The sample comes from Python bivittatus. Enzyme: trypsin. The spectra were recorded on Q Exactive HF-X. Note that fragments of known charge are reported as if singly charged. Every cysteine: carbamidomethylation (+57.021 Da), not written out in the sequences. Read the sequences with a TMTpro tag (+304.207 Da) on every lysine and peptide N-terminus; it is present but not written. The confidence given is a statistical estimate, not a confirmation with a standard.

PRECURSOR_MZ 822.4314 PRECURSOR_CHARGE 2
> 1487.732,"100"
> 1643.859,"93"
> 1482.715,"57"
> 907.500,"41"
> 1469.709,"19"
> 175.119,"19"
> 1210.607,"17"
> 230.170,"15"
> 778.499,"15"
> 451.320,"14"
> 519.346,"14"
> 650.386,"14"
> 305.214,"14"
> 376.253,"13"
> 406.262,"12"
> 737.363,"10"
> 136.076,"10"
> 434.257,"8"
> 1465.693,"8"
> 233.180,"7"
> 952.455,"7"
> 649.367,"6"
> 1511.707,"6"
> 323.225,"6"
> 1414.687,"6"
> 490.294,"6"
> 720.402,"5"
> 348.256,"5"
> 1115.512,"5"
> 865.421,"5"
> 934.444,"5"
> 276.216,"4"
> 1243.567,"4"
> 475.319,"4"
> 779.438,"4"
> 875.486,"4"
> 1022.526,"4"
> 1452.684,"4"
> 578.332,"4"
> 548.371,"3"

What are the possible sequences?
ESTDQSYQLLR, probability 99%

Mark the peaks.
175.119 [y1 +R]; 779.438 [y6]; 907.500 [y7 +Q]; 1022.526 [y8 +D]; 1210.607 [y10 +ST]; 434.257 [b1 +E]; 737.363 [b4 +STD]; 865.421 [b5 +Q]; 952.455 [b6 +S]; 1115.512 [b7 +Y]; 1243.567 [b8 +Q]; 934.444 [b6-H2O]; 406.262 [a1]; 1643.859 [precursor]; 136.076 [Y immonium]; 305.214 [intact tag]